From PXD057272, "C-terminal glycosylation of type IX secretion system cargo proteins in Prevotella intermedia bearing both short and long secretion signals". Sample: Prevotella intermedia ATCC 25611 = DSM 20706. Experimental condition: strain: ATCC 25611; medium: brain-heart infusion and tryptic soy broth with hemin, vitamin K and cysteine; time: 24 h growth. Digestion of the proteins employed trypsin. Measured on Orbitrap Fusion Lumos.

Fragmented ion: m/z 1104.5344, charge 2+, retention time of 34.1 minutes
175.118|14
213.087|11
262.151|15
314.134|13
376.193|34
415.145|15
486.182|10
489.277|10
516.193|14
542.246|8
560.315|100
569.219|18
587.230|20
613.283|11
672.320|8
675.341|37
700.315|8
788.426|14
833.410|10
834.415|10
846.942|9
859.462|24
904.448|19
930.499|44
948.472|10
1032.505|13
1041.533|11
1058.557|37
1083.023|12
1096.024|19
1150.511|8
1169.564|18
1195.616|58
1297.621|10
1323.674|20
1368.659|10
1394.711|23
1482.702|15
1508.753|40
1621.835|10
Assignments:
| m/z | ion |
|---|---|
| 175.118 | y1 |
| 262.151 | y2 |
| 376.193 | y3 |
| 489.277 | y4 |
| 560.315 | y5 |
| 675.341 | y6 |
| 788.426 | y7 |
| 859.462 | y8 |
| 930.499 | y9 |
| 1058.557 | y10 |
| 1195.616 | y11 |
| 1323.674 | y12 |
| 1394.711 | y13 |
| 1508.753 | y14 |
| 314.134 | b3 |
| 542.246 | b5 |
| 613.283 | b6 |
| 700.315 | b7 |
| 1150.511 | b11 |
| 1041.533 | y10-NH3 |
| 672.320 | a7 |
| 1096.024 | p-NH3++ |
| 213.087 | internal PD |
Matches: {"TPDLDASNAQHQAALDALNSR": "leaning"}